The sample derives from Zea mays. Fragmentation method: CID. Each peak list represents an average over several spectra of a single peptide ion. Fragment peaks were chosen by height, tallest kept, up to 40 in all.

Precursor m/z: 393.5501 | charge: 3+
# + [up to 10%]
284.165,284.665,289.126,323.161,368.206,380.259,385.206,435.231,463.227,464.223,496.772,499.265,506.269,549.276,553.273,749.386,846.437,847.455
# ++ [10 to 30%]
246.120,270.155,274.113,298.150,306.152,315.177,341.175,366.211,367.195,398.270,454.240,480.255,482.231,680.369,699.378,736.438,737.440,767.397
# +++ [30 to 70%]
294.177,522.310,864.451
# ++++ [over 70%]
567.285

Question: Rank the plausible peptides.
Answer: WKPSLSWFK - confident, 99%

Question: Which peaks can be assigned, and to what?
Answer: 246.120 = int(SW-CO); 274.113 = int(SW); 294.177 = y2; 298.150 = b2-NH3; 315.177 = b2; 385.206 = int(PSLS); 463.227 = y3-NH3; 480.255 = y3; 482.231 = b4-NH3; 496.772 = y8 2+; 499.265 = b4; 549.276 = y4-H2O; 567.285 = y4; 680.369 = y5; 699.378 = b6; 749.386 = y6-H2O; 767.397 = y6; 846.437 = y7-H2O; 864.451 = y7

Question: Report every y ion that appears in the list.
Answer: y2, y3, y4, y5, y6, y7 and y8.

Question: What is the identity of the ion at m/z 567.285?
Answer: At m/z 567.285: y4, corresponding to the last 4 residues (SWFK), charge 1+.

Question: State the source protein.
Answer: Photosystem I P700 chlorophyll a apoprotein A2 (psaB, P04967), residues 161 to 169.

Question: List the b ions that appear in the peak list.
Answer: b2, b4 and b6.